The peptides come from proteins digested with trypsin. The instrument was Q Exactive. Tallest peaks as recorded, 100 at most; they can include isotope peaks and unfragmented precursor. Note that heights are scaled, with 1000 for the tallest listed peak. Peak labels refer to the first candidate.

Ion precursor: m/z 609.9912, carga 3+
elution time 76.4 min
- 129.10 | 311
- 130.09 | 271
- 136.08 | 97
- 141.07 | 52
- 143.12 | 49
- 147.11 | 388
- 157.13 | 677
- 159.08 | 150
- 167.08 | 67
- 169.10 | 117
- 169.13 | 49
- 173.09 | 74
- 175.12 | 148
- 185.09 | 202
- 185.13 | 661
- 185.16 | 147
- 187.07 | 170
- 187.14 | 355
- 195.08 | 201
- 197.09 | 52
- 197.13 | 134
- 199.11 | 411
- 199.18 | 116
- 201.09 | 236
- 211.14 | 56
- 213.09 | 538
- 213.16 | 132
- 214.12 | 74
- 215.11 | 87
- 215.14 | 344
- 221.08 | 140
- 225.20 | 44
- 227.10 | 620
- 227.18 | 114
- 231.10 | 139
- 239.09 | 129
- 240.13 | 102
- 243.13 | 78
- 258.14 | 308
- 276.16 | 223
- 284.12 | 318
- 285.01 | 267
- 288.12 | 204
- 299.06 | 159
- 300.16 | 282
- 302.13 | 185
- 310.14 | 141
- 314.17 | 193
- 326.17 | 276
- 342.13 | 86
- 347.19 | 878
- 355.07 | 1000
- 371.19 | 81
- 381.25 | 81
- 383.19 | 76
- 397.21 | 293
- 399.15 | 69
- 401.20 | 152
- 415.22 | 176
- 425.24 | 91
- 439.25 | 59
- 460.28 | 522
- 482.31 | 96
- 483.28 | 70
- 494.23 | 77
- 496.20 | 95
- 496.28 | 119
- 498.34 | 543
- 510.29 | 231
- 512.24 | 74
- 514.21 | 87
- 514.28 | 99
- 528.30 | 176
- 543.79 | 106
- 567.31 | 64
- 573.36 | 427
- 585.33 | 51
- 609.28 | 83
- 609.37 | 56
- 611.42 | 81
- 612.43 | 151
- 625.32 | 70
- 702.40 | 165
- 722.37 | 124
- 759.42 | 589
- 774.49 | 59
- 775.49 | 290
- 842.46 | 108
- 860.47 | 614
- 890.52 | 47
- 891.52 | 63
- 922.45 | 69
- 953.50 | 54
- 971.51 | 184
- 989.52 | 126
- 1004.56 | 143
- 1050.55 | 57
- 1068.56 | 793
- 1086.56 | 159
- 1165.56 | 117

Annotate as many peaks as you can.
147.11 [y1] | 276.16 [y2] | 347.19 [y3] | 460.28 [y4] | 573.36 [y5] | 702.40 [y6] | 759.42 [y7] | 860.47 [y8] | 989.52 [y9] | 1086.56 [y10] | 543.79 [y10++] | 185.13 [b2] | 314.17 [b3] | 415.22 [b4] | 528.30 [b5] | 129.10 [y1-H2O] | 130.09 [y1-NH3] | 258.14 [y2-H2O] | 842.46 [y8-H2O] | 971.51 [y9-H2O] | 1068.56 [y10-H2O] | 397.21 [b4-H2O] | 510.29 [b5-H2O] | 157.13 [a2] | 141.07 [TG-H2O internal] | 159.08 [TG internal] | 173.09 [AE-CO internal] | 185.09 [DP-CO internal] | 185.16 [LV-CO internal] | 187.07 [GE internal] | 187.14 [TL-CO internal] | 197.13 [TL-H2O internal] | 199.11 [PE-CO internal] | 199.18 [II-CO internal] | 201.09 [AE internal] | 213.09 [DP internal] | 213.16 [LV internal] | 215.14 [TL internal] | 227.10 [PE internal] | 227.18 [II internal] | 231.10 [ET internal] | 243.13 [EI internal] | 284.12 [AET-H2O internal] | 288.12 [ETG internal] | 300.16 [GEI internal] | 302.13 [AET internal] | 342.13 [DPE internal] | 401.20 [TGEI internal] | 425.24 [LVDP internal] | 514.21 [PETGE internal]

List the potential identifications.
LAETLVDPETGEIIAEK
Estimated confidence: secure, 99%
Close rivals: none close

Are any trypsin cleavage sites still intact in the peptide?
Count: 0.

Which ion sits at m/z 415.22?
The identity of the m/z 415.22 peak is b4: the first 4 residues (LAET), charge 1+.

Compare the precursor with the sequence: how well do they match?
Taking 609.9911 as the calculated m/z, the error equals +0.2 ppm.

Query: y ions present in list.
y1, y2, y3, y4, y5, y6, y7, y8, y9 and y10.